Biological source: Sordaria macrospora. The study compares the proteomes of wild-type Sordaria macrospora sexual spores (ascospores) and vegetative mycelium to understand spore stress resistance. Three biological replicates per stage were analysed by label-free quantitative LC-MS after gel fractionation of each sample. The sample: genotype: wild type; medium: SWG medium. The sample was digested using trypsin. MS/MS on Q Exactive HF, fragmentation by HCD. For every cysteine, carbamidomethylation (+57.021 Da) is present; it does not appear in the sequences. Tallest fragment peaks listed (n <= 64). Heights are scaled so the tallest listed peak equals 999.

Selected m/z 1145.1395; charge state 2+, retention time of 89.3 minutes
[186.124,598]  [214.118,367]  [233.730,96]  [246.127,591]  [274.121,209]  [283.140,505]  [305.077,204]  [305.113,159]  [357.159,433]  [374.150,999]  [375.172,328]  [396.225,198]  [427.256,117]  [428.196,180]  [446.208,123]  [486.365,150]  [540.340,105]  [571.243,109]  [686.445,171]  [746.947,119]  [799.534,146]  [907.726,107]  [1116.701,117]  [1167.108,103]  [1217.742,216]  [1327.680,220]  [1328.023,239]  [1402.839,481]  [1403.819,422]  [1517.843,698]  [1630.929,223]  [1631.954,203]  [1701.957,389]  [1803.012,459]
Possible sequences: {"NVCITAIDGQTGFLIAELLLK": "fairly high"}
Chemical formula: C103H173N25O31S
Calculated monoisotopic mass: 2288.2450 Da
Precursor mass error: +8.5 ppm
Intensity explained: 70%
Bond coverage: 12 of 20
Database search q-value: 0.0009
Source protein: NmrA-like domain-containing protein (SMACR_07352, A0A8S8ZP32)
Precursor neutral mass: 2288.264 Da
Residues whose order the peaks leave open: N1-V2, G9-Q10, G12-L14, A16-E17, L18-K21
Peak annotations: 374.15 b3, 1517.84 y14, 186.12 a2, 246.13 int CI-CO, 1402.84 y13, 1803.01 y17, 357.16 int CIT-H2O, 1701.96 y16, 214.12 b2, 375.17 int CIT, 1630.93 y15, 1217.74 y11, 274.12 int CI, 686.45 y6, 486.37 y4, 799.53 y7, 446.21 int CITA, 427.26 int LIAE, 1116.70 y10